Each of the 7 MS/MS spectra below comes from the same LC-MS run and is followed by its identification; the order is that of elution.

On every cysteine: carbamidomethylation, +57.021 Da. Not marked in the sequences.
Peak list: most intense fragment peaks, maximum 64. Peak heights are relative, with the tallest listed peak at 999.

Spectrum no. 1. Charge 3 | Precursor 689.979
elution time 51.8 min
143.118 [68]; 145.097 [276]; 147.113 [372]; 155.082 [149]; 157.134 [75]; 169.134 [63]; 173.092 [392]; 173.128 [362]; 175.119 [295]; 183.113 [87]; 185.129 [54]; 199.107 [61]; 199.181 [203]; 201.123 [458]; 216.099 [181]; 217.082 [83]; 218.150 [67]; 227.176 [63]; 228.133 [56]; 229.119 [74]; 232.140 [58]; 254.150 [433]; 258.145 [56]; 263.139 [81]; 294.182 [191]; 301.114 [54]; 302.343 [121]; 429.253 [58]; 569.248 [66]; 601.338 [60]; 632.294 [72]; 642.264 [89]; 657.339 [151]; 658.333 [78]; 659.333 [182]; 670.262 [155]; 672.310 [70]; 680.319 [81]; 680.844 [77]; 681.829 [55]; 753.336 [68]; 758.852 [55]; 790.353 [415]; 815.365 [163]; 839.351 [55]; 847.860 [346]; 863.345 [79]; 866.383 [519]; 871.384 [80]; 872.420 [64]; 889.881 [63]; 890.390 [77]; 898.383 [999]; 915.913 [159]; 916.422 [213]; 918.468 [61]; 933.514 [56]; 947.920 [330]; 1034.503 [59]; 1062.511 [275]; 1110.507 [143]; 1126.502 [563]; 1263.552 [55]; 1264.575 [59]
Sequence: ATVTDGQMHPVDSSEM[Oxidation]AFK picked at isotope +1
Probability correct: 99%
Ions assigned: 147.11 [y1], 294.18 [y2], 183.11 [y3++], 815.37 [y7], 1126.50 [y10], 1263.55 [y11], 632.29 [y11++], 790.35 [y14++], 847.86 [y15++], 898.38 [y16++], 947.92 [y17++], 173.09 [b2], 866.38 [y8-CH4SO], 1062.51 [y10-CH4SO], 753.34 [y13-NH3++], 839.35 [y15-NH3++], 889.88 [y16-NH3++], 915.91 [y17-CH4SO++], 155.08 [b2-H2O], 254.15 [b3-H2O], 145.10 [a2], 173.13 [internal-TV-CO], 201.12 [internal-TV], 217.08 [internal-TD], 301.11 [internal-DGQ], 890.39 [y16-NH3++ iso1], 916.42 [y17-CH4SO++ iso1]

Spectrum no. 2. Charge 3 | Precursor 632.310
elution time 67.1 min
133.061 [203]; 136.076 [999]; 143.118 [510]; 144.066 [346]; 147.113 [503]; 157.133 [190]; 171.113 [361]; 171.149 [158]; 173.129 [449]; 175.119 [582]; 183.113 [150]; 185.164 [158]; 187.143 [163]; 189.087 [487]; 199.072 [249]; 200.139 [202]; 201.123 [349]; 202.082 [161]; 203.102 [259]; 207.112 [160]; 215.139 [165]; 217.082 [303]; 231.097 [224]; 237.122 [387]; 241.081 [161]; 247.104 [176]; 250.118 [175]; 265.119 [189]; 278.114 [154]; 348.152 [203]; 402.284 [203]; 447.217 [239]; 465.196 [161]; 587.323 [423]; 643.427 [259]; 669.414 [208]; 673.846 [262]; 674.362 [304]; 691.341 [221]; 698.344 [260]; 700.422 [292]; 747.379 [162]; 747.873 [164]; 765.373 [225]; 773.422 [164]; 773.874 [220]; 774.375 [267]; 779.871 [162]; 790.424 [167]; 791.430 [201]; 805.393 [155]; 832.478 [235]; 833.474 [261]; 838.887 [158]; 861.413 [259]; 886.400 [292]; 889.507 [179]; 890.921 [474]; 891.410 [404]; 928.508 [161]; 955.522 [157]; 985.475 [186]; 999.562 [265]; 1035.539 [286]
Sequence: IGDDFSNDCNIQIVKR picked at isotope +1
Probability correct: 90%
Ions assigned: 175.12 [y1], 402.28 [y3], 643.43 [y5], 673.85 [y11++], 747.38 [y12++], 890.92 [y15++], 171.11 [b2], 143.12 [a2]

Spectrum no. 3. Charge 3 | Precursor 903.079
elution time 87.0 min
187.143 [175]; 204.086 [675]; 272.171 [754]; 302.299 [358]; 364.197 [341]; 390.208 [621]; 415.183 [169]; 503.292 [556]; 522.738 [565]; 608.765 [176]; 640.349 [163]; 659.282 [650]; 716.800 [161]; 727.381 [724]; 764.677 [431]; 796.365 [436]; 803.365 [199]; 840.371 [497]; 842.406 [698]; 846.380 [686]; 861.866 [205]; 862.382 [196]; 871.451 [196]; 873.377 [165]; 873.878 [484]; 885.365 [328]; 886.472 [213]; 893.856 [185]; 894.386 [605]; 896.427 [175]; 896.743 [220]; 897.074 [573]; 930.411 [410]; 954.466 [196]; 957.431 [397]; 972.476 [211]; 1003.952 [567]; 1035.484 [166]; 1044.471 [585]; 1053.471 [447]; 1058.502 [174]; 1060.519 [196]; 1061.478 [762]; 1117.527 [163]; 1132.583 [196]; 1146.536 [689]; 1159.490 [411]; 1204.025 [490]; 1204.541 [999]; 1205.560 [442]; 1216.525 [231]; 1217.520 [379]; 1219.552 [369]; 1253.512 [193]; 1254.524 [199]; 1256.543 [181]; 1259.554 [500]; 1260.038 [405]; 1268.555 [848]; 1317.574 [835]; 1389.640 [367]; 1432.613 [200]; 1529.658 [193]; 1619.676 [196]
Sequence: AVEDGLDFLKDADTGDSDDSHLNTR picked at isotope +1
Probability correct: 99%
Ions assigned: 390.21 [y3], 503.29 [y4], 640.35 [y5], 727.38 [y6], 364.20 [y6++], 842.41 [y7], 957.43 [y8], 1044.47 [y9], 522.74 [y9++], 1159.49 [y10], 1216.53 [y11], 608.77 [y11++], 1317.57 [y12], 659.28 [y12++], 1432.61 [y13], 716.80 [y13++], 873.88 [y16++], 930.41 [y17++], 1003.95 [y18++], 1061.48 [y19++], 1146.54 [y21++], 1204.03 [y22++], 1268.56 [y23++], 415.18 [b4], 1389.64 [b13], 1259.55 [y23-H2O++], 1260.04 [y23-NH3++], 896.74 [parent-H2O+++], 897.07 [parent-NH3+++], 1217.52 [y11 iso1]

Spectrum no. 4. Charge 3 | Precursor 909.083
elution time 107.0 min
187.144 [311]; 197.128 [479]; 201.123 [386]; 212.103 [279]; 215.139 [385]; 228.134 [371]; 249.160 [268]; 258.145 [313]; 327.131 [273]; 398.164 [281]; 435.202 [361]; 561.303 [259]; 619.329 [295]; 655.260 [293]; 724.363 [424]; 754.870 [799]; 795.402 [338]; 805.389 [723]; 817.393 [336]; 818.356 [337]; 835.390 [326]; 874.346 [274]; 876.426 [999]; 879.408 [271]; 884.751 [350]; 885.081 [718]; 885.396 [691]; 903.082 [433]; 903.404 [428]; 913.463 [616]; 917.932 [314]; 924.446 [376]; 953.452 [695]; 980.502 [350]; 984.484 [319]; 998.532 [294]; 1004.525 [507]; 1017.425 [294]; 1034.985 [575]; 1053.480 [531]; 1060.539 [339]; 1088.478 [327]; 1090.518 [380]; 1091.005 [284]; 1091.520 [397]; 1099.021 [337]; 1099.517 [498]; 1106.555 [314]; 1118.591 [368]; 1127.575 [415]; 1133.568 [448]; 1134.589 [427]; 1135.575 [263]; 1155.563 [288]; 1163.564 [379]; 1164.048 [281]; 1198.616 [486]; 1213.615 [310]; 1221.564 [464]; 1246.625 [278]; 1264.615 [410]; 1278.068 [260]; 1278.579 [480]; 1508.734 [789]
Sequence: APNDEQYAQAMEELEKAGEALCQK picked at isotope +2
Probability correct: 99%
Ions assigned: 435.20 [y3], 619.33 [y5], 805.39 [y7], 876.43 [y8], 1004.53 [y9], 1133.57 [y10], 1246.63 [y11], 917.93 [y16++], 953.45 [y17++], 1034.99 [y18++], 1099.02 [y19++], 1278.07 [y22++], 398.16 [b4], 655.26 [b6], 1017.43 [b9], 1088.48 [b10], 258.15 [y2-NH3], 1090.52 [y19-NH3++], 327.13 [internal-PND], 1099.52 [y19++ iso1], 1278.58 [y22++ iso1]

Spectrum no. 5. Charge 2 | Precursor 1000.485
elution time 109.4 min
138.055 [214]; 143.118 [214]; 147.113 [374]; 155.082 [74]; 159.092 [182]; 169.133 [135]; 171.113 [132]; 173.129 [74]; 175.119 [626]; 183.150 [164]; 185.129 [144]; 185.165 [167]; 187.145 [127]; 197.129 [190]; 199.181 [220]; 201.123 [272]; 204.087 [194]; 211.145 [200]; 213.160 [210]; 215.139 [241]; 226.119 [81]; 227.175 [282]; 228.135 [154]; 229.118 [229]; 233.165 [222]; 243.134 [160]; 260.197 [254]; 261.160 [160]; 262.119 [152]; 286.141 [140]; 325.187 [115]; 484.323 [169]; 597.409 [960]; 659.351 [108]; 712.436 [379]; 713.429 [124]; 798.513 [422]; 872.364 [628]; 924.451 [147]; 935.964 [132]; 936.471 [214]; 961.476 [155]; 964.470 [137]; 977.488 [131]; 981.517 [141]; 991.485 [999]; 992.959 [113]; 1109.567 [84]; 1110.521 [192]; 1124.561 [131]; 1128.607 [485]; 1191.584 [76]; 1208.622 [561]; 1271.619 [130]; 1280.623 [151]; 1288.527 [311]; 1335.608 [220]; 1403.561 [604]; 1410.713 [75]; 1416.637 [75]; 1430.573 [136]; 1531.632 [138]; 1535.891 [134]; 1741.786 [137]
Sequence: ELLSEYDFPGDDIPVIR plus a sodium ion in place of a proton (+21.982 Da), site not determined
Probability correct: 90%
Ions assigned: 175.12 [y1], 484.32 [y4], 597.41 [y5], 712.44 [y6], 1128.61 [y10], 935.96 [y16++], 243.13 [b2], 872.36 [b7], 1288.53 [b11], 1403.56 [b12], 215.14 [a2], 991.49 [parent-H2O++], 936.47 [y16++ iso1]

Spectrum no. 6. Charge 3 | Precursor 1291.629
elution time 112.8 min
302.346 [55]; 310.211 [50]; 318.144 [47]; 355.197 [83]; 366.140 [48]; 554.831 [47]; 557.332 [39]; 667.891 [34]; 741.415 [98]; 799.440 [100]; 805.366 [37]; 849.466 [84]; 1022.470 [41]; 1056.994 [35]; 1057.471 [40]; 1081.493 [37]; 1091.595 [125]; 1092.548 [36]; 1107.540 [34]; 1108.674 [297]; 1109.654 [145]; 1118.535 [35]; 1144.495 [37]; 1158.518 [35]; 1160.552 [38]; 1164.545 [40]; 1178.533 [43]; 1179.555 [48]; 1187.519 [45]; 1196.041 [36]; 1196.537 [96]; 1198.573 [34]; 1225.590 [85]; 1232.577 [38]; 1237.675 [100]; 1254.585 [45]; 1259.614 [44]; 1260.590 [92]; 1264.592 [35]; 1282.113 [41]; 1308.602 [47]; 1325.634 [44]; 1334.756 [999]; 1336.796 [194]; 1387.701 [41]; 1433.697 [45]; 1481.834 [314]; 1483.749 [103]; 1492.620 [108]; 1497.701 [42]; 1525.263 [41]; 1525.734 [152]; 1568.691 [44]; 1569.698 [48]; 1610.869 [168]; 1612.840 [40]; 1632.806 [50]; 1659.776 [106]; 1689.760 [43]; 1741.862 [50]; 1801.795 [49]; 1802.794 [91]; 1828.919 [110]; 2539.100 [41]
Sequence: FTTTGDTICDDQHPVILESMEFPEPVIELAIEPK picked at isotope +1
Probability correct: 90%
Ions assigned: 557.33 [y5], 799.44 [y7], 1108.67 [y10], 554.83 [y10++], 1334.76 [y12], 667.89 [y12++], 1481.83 [y13], 741.42 [y13++], 1610.87 [y14], 1828.92 [y16], 1492.62 [b13], 1801.80 [b16], 1022.47 [b18++], 1196.04 [b21++], 355.20 [y3-H2O], 1056.99 [b19-H2O++], 1057.47 [b19-NH3++], 1187.52 [b21-NH3++], 310.21 [internal-PVI], 1196.54 [b21++ iso1], 1802.79 [b16 iso1]

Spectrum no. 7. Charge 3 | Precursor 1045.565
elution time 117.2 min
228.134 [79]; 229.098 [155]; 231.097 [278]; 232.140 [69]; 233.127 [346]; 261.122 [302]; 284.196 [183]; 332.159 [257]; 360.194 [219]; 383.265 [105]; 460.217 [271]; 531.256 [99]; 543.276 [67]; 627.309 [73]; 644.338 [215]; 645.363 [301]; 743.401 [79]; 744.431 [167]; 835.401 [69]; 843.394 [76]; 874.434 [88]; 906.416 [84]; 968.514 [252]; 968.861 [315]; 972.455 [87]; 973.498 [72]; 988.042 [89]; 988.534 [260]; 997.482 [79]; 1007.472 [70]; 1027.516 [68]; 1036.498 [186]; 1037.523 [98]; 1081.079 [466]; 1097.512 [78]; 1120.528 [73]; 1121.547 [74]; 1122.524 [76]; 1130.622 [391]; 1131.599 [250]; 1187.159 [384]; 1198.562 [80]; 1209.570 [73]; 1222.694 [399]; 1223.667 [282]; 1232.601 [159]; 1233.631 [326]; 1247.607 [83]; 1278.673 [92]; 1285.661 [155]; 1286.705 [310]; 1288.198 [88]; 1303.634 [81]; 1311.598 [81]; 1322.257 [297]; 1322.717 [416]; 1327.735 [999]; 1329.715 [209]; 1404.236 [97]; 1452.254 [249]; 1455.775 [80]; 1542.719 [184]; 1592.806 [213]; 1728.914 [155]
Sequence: TEPYAQALVSVINEYKPEIMLVGATAIGR picked at isotope +1
Probability correct: 90%
Ions assigned: 232.14 [y2], 645.36 [y7], 744.43 [y8], 1327.74 [y13], 988.04 [y18++], 1081.08 [y20++], 1130.62 [y21++], 1187.16 [y22++], 1222.69 [y23++], 1286.71 [y24++], 231.10 [b2], 874.43 [b8], 973.50 [b9], 228.13 [internal-VGA], 284.20 [internal-ALV], 332.16 [internal-PYA], 460.22 [internal-PYAQ], 531.26 [internal-PYAQA], 644.34 [internal-PYAQAL]

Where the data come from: The protease used was trypsin.